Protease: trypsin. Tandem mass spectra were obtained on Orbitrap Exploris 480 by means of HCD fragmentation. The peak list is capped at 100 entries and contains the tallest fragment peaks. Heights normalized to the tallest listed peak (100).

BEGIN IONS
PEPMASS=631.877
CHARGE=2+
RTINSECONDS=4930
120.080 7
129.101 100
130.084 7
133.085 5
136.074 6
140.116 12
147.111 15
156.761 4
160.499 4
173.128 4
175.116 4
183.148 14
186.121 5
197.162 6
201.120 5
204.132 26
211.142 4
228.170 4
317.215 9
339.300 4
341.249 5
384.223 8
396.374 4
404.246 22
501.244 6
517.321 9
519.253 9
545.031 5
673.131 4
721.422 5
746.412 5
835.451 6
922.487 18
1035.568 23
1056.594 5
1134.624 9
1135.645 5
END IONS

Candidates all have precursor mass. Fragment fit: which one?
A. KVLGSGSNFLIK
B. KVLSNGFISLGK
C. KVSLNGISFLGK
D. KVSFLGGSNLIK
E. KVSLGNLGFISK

B - KVLSNGFISLGK. Per candidate, the matched b and y ions number 6 for A, 11 for B, 7 for C, 3 for D and 4 for E.

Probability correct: 99%
Peak assignments: 147.111 is y1 | 204.132 is y2 | 317.215 is y3 | 404.246 is y4 | 517.321 is y5 | 721.422 is y7 | 835.451 is y8 | 922.487 is y9 | 1035.568 is y10 | 1134.624 is y11 | 228.170 is b2 | 341.249 is b3 | 746.412 is b7 | 129.101 is y1-H2O | 130.084 is y1-NH3 | 186.121 is y2-H2O | 211.142 is b2-NH3 | 120.080 is imm(F)